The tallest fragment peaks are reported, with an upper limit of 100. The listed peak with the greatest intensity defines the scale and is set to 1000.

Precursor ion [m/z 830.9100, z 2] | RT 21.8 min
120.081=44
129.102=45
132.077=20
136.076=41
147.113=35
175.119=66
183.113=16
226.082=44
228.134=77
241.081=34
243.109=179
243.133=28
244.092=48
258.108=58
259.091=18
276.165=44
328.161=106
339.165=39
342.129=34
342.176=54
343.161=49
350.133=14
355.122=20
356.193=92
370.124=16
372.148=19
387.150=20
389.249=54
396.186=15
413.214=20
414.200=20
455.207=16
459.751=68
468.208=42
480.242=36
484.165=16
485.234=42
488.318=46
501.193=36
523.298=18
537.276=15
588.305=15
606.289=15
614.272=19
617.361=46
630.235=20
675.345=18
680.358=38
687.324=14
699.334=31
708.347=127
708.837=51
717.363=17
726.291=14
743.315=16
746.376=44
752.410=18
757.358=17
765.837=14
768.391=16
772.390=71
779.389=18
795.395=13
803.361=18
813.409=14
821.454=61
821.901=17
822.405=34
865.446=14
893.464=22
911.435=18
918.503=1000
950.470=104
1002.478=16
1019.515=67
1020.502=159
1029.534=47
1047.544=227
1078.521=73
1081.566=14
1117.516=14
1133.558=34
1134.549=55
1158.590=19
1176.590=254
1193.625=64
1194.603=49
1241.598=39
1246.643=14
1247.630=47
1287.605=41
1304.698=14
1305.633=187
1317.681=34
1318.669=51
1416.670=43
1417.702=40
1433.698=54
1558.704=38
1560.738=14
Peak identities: y(1) +R (175.119); y(2) +T (276.165); y(3) +I (389.249); y(4) +V (488.318); y(5) +E (617.361); y(7) +GF (821.454); y(8) +P (918.503); y(8)++ (459.751); y(9) +E (1047.544); y(10) +E (1176.590); y(11) +Q[Deamidated] (1305.633); y(12) +Q (1433.698); b(2) +IN (228.134); b(3) +Q (356.193); b(4) +Q[Deamidated] (485.234); b(5) +E (614.272); b(6) +E (743.315); y(9)-H2O (1029.534); y(10)-H2O (1158.590); y(11)-H2O (1287.605); y(12)-NH3 (1416.670); y(12)-H2O++ (708.347); y(12)-NH3++ (708.837); b(3)-NH3 (339.165); b(4)-NH3 (468.208); b(6)-NH3 (726.291); precursor-H2O++ (821.901); precursor-NH3++ (822.405); int. Q[Deamidated]E-H2O (241.081); int. NQ (243.109); int. QQ[Deamidated] (258.108); int. Q[Deamidated]E (259.091); int. NQQ[Deamidated] (372.148); int. QQ[Deamidated]E (387.150); int. NQQ[Deamidated]E (501.193); imm(F) (120.081)
Leading candidate: INQQ[Deamidated]EEPGFEVITR
ID confidence: 0.99
Molecular formula: C72H113N19O26; Calculated monoisotopic mass: 1659.8104 Da; Bonds covered: 11 of 13; From protein: TBC1 domain family member 15 (TBC1D15, Q8TC07); Protein positions: 289-302; Taxon: Homo sapiens; Observed mass: 1659.805 Da

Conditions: Taxon: Homo sapiens. Recorded for this sample: run type: fraction series; strain: HEK293; material: cells; fraction: 07. The protease here was trypsin. The peptide ions were fragmented by HCD.